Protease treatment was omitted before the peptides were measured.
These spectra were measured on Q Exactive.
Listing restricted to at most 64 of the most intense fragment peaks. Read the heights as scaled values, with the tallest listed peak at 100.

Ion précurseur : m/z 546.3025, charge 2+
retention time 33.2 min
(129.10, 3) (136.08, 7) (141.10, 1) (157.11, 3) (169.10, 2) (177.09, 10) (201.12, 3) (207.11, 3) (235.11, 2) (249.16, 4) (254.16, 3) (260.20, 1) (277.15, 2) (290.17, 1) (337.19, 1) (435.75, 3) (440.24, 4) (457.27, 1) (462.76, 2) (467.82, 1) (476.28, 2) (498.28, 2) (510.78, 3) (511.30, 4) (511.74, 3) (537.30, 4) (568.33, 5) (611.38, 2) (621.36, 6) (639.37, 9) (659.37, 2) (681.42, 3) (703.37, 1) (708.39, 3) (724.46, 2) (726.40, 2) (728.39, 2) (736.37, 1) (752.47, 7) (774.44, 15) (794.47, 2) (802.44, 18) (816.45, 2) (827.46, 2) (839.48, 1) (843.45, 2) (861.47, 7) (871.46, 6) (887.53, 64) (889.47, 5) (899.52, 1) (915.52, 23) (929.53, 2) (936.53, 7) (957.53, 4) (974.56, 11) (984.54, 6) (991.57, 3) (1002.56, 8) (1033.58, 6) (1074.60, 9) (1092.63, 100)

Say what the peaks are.
177.09 [y2 +SA], 290.17 [y3 +L], 254.16 [b2 +RP], 440.24 [b3 +W], 568.33 [b4 +K], 639.37 [b5 +A], 802.44 [b6 +Y], 915.52 [b7 +L], 1002.56 [b8 +S], 621.36 [b5-H2O], 984.54 [b8-H2O], 774.44 [a6], 887.53 [a7], 974.56 [a8], 537.30 [prec-H2O^2], 476.28 [internal-KAYL], 136.08 [immonium Y]

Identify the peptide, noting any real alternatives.
  RPWKAYLSA	confident, 99%

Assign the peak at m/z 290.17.
Assignment for m/z 290.17: y3, i.e. the last 3 residues (LSA), charge 1+.

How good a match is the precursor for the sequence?
The theoretical value, m/z 546.3035, yields a relative error of -1.8 ppm.

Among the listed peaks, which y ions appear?
y2 and y3.

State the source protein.
AP-4 complex subunit beta-1 (AP4B1, Q9Y6B7), residues 677 to 685.